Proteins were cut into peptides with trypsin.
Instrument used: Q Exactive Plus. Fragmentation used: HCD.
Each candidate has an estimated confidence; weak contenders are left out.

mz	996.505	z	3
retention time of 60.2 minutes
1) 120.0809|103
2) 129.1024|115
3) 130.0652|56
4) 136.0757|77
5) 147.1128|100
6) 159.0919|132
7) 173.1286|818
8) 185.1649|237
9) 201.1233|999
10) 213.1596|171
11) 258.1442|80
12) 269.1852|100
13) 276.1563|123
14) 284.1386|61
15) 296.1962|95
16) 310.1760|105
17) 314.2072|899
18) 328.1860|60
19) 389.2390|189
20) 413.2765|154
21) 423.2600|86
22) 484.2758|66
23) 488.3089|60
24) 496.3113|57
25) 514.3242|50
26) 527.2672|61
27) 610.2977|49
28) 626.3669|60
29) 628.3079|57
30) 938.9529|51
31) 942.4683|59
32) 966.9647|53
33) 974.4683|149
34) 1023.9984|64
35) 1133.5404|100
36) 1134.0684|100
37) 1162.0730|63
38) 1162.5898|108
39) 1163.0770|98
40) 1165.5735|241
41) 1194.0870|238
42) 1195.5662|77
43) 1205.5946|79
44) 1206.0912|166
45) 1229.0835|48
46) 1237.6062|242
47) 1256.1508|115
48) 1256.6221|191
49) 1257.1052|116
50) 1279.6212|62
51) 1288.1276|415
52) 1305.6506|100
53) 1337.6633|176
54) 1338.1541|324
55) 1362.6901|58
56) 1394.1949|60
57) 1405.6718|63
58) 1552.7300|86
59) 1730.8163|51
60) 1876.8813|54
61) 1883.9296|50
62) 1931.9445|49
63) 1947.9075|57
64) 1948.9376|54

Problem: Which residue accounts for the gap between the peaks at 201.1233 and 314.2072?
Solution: The peaks are 113.0839 apart, matching leucine or isoleucine (L/I) with residue mass 113.0841.

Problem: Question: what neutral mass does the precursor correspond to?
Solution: 2986.493 Da, the result of (m/z minus 1.00728) times 3.

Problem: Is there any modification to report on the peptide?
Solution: Yes. Present: oxidation on M21.

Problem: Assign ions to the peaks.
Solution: y1 +K = 147.1128, y2 +E = 276.1563, y3 +L = 389.2390, y4 +V = 488.3089, y15 = 1876.8813, y15++ = 938.9529, y16 +A = 1947.9075, y16++ = 974.4683, y17++ +V = 1023.9984, y19++ +PW = 1165.5735, y20++ +G = 1194.0870, y21++ +S = 1237.6062, y22++ +T = 1288.1276, y23++ +V = 1337.6633, y24++ +I = 1394.1949, b2 +SI = 201.1233, b3 +I = 314.2072, b4 +V = 413.2765, b5 +T = 514.3242, y1-H2O = 129.1024, y2-H2O = 258.1442, y16-CH4SO = 1883.9296, y16-CH4SO++ = 942.4683, y20-CH4SO++ = 1162.0730, y21-CH4SO++ = 1205.5946, y21-NH3++ = 1229.0835, y22-NH3++ = 1279.6212, y23-CH4SO++ = 1305.6506, b3-H2O = 296.1962, b5-H2O = 496.3113, a2 = 173.1286, IV-CO internal = 185.1649, IV internal = 213.1596, PW internal = 284.1386, F immonium = 120.0809, W immonium = 159.0919, y21-CH4SO++ isotope = 1206.0912, y23++ isotope = 1338.1541

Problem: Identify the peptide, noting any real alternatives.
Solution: SIIVTSGPWVAFEQSNFRGEM(+15.99)FVLEK
Match probability: 99%

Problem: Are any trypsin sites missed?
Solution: Missed cleavage count: 1; located after R18.

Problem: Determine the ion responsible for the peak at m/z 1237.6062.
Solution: That's y21++ at m/z 1237.6062, in other words the last 21 residues (SGPWVAFEQSNFRGEMFVLEK), charge 2+.

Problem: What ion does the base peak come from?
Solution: You are looking at b2 at m/z 201.1233, which corresponds to the first 2 residues (SI), charge 1+.